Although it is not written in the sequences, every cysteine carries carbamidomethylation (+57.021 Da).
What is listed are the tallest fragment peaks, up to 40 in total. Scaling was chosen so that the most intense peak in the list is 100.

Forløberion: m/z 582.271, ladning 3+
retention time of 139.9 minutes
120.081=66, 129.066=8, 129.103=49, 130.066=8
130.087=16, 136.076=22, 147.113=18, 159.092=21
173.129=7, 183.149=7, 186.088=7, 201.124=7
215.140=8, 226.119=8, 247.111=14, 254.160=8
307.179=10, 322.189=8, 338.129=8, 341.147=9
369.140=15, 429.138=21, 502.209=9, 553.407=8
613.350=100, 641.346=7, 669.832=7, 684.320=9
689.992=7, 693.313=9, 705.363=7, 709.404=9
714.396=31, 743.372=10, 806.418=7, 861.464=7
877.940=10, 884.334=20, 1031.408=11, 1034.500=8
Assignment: MCHPSVDGFTPRLPM (fairly high)
PTMs: only the fixed ones; Explained intensity: 48%; Backbone bonds with an ion: 6 of 14; Protein: Carbamoyl-phosphate synthase [ammonia], mitochondrial (Cps1, Q8C196); Protein positions: 815-829; Neutral mass: 1743.791 Da
Ion assignments:
y2 +PM 247.111
y5 +PRL 613.350
y5 2+ 307.179
y6 +T 714.396
y7 +F 861.464
b3 +MCH 429.138
b8 884.334
b9 +F 1031.408
b12 2+ +TPR 693.313
internal PR 254.160
imm(F) 120.081

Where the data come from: Taxon: Mus musculus. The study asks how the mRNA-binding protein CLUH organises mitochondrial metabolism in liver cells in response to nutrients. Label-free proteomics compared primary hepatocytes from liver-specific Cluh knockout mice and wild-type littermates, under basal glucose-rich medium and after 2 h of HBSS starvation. The sample: material: primary hepatocytes; genotype: liver-specific Cluh knockout. Protease: trypsin. Instrument = Q Exactive; fragmentation = HCD.